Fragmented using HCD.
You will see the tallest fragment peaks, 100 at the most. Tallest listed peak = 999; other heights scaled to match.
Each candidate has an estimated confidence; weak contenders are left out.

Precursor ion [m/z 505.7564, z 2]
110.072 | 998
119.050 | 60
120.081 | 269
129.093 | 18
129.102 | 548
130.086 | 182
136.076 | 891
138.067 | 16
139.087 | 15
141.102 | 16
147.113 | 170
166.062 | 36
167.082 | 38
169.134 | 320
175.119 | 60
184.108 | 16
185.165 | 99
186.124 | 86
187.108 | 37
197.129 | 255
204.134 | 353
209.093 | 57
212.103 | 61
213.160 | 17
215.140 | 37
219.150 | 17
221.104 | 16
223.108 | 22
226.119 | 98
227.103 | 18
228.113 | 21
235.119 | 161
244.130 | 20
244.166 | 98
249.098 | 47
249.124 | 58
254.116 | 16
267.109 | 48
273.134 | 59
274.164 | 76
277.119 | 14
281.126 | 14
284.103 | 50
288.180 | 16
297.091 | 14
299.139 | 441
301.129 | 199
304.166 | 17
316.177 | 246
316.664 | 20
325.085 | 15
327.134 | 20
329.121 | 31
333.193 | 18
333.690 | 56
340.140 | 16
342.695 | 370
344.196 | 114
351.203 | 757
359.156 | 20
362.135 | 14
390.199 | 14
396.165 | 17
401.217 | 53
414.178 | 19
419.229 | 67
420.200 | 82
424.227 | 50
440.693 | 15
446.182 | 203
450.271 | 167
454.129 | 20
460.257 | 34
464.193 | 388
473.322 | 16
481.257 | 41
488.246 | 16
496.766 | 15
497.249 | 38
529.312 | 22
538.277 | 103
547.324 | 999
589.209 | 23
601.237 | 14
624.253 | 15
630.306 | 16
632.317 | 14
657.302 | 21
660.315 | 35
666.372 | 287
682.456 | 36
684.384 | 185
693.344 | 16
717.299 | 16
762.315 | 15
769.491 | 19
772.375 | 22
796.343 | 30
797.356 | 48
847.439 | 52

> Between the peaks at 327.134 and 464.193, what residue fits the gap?
They sit 137.059 apart, and that matches histidine (H) (residue mass 137.059).

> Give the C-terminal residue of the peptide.
Lysine, i.e. K.

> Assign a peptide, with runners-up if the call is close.
YYHPVFGK (near certain, 99%)

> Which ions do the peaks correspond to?
110.07: immonium H, 120.08: immonium F, 129.10: y1-H2O, 130.09: y1-NH3, 136.08: immonium Y, 147.11: y1, 169.13: int PV-CO, 186.12: y2-H2O, 187.11: y2-NH3, 197.13: int PV, 204.13: y2, 235.12: int HP, 273.13: int YH-CO, 274.16: y5^2, 281.13: b4^2, 299.14: a2, 301.13: int YH, 304.17: int VFG, 327.13: b2, 333.19: y3-H2O, 342.70: y6^2, 344.20: int PVF, 351.20: y3, 401.22: int PVFG, 424.23: y7^2, 446.18: b3-H2O, 450.27: y4, 464.19: b3, 481.26: int HPVF, 497.25: prec-NH3^2, 547.32: y5, 632.32: a5, 660.32: b5, 684.38: y6, 847.44: y7